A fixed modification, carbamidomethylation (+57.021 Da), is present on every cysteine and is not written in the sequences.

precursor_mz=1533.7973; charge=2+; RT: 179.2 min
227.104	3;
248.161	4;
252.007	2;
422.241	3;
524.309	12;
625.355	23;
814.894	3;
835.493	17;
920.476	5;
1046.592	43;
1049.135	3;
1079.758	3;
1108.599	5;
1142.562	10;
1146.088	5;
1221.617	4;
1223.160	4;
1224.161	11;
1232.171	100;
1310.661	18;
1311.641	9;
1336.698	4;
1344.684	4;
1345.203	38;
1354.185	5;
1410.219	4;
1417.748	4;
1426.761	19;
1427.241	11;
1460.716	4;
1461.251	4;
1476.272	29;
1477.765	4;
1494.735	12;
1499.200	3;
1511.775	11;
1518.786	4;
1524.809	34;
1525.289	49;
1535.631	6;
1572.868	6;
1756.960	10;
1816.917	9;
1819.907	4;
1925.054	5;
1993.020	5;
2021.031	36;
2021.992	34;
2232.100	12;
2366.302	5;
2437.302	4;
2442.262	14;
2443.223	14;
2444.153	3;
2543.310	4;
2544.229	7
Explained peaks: PE internal 227.104; y2 248.161; LPNP internal 422.241; y4 524.309; y5 625.355; y7 835.493; y9 1046.592; b10 1142.562; b23^2 1221.617; y23-H2O^2 1223.160; y23^2 1232.171; b12 1310.661; y25-NH3^2 1336.698; b25-H2O^2 1344.684; y25^2 1345.203; b26^2 1410.219; y26-H2O^2 1417.748; y26^2 1426.761; b27^2 1460.716; y27^2 1476.272; b14 1494.735; parent-H2O^2 1524.809; parent-NH3^2 1525.289; y14 1572.868; y16 1756.960; y18 1925.054; a19 1993.020; b19 2021.031; b21 2232.100; y22 2366.302; b23 2442.262; b24 2543.310
Shortlist: {"DVYPEPPSRTPAPSPQTSLPNPITYLTK": 0.99}
Elemental formula: C139H216N34O44
Error: +3.0 ppm
Share of listed intensity explained: 76%
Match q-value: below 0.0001
Protein's organism: Mus musculus
Observed mass: 3065.580 Da

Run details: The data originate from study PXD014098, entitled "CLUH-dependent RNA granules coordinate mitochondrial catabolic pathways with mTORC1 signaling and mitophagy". The sample analysed here came from Mus musculus. Sample details: material: primary hepatocytes; genotype: liver-specific Cluh knockout. Digested with trypsin. Tandem mass spectra were obtained on Q Exactive by means of HCD fragmentation.